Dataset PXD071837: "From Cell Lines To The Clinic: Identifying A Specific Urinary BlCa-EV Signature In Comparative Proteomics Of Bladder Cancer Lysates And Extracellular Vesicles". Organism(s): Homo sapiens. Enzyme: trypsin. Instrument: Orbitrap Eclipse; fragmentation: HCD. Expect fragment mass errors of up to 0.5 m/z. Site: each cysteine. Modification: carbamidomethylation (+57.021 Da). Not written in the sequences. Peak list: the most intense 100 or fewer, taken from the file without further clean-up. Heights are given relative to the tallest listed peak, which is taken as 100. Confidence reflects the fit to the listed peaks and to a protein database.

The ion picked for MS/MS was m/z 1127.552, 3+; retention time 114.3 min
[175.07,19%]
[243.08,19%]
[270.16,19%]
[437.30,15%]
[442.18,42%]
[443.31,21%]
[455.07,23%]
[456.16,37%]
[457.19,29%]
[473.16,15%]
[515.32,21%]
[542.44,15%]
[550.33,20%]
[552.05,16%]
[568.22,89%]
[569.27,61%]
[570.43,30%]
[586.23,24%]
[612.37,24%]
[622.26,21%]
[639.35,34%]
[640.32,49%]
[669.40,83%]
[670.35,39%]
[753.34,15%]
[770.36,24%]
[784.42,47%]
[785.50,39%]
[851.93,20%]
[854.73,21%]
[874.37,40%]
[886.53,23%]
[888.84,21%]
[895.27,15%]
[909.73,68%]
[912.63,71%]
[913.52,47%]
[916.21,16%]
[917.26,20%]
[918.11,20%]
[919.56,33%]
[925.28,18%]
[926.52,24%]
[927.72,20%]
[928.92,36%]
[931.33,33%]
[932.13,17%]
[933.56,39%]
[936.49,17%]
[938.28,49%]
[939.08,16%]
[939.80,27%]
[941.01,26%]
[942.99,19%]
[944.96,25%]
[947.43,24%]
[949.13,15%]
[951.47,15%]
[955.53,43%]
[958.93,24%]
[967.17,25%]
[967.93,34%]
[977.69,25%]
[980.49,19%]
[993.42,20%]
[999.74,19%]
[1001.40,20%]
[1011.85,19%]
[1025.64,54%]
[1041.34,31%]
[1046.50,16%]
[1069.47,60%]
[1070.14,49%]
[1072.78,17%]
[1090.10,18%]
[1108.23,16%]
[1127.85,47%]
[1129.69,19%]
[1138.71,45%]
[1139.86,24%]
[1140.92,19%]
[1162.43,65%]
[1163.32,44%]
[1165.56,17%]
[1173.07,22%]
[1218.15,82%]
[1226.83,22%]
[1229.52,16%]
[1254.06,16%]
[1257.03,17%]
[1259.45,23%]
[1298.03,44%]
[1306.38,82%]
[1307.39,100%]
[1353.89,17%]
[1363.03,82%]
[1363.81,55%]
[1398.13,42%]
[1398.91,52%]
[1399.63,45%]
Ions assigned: y1 = 175.07, y4 = 442.18, y6 = 669.40, y7 = 784.42, y8 = 912.63, y9 = 1025.64, y10 = 1138.71, y15 2+ = 851.93, y16 2+ = 909.73, y17 2+ = 967.17, y19 2+ = 1069.47, y20 2+ = 1162.43, y22 2+ = 1306.38, y23 2+ = 1363.03, y24 2+ = 1398.13, b5 = 473.16, b6 = 586.23, b8 = 770.36, b3-H2O = 270.16, b8-NH3 = 753.34, y6 isotope = 670.35, y8 isotope = 913.52, y10 isotope = 1139.86
Interpretation: ETGANLAICQWGFDDEANHLLLQN[Deamidated]NLPAVR, 65%; alternatively ETGANLAICQWGFDDEANHLLLQNN[Deamidated]LPAVR, 25%
The doubt is over which residue is modified.
Measured neutral mass: 3379.634 Da